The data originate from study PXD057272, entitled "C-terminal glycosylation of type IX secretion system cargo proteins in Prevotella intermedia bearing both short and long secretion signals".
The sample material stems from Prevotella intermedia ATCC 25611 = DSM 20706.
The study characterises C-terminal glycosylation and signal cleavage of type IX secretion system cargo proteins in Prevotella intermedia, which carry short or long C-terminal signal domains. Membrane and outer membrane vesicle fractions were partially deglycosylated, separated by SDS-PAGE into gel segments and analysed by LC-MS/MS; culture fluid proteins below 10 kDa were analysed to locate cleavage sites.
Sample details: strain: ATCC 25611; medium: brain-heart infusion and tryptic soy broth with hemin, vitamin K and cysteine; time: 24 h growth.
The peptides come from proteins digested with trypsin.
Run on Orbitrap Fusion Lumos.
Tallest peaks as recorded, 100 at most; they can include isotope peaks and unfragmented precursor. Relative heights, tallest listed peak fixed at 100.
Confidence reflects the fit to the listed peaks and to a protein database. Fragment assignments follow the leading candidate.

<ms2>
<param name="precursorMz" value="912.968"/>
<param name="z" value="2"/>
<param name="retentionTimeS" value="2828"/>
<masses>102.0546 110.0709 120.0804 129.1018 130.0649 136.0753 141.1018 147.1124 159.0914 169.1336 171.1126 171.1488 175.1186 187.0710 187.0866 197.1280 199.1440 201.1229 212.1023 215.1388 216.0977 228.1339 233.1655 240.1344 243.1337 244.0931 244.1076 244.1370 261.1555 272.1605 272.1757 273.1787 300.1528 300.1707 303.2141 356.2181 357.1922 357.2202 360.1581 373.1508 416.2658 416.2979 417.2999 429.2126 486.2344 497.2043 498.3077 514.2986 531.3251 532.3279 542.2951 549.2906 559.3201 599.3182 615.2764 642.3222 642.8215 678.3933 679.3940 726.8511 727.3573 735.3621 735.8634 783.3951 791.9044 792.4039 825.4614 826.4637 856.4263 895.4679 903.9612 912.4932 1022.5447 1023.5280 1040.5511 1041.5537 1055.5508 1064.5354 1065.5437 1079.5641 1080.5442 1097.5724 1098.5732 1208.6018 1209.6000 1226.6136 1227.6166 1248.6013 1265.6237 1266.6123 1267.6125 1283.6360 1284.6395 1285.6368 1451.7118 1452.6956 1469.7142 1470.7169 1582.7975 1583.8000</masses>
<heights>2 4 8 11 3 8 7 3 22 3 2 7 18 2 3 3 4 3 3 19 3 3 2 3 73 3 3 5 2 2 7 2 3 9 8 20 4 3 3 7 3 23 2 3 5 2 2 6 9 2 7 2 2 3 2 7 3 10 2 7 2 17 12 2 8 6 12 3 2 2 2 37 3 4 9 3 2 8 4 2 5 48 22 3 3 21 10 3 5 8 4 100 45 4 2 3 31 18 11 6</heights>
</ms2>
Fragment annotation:
y1: 175.1186
y2: 303.2141
y3: 416.2979
y4: 531.3251
y5: 678.3933
y6: 825.4614
y8: 1040.5511
y9: 1097.5724
y9^2: 549.2906
y10: 1226.6136
y11: 1283.6360
y11^2: 642.3222
y12: 1469.7142
y12^2: 735.3621
y13: 1582.7975
y13^2: 791.9044
y14^2: 856.4263
b2: 243.1337
b3: 356.2181
b4: 542.2951
b5: 599.3182
y4-17: 514.2986
y7-17: 895.4679
y8-18: 1022.5447
y8-17: 1023.5280
y9-18: 1079.5641
y9-17: 1080.5442
y10-18: 1208.6018
y11-18: 1265.6237
y11-17: 1266.6123
y12-18: 1451.7118
y12-17: 1452.6956
y12-17^2: 726.8511
y13-17^2: 783.3951
a2: 215.1388
p-18^2: 903.9612
int GE: 187.0710
int QS: 216.0977
int GEG: 244.0931
int WG: 244.1076
int LW-28: 272.1757
int LW: 300.1707
int LWG: 357.1922
int WGE: 373.1508
int ELW: 429.2126
int ELWG: 486.2344
int SFFD: 497.2043
Imm-E: 102.0546
Imm-F: 120.0804
Imm-W: 159.0914
b2 13C: 244.1370
int LW-28 13C: 273.1787
b3 13C: 357.2202
y3 13C: 417.2999
y4 13C: 532.3279
y11^2 13C: 642.8215
y5 13C: 679.3940
y12-17^2 13C: 727.3573
y12^2 13C: 735.8634
y13^2 13C: 792.4039
y6 13C: 826.4637
y8 13C: 1041.5537
y9 13C: 1098.5732
y10-18 13C: 1209.6000
y10 13C: 1227.6166
y11-17 13C: 1267.6125
y11 13C: 1284.6395
y11 13C2: 1285.6368
y12 13C: 1470.7169
y13 13C: 1583.8000
Likeliest peptide: IELWGEGQSFFDIKR [99%]
Elemental formula: C85H125N21O24 | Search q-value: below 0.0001 | Order not fixed by the main ion series: Q8-S9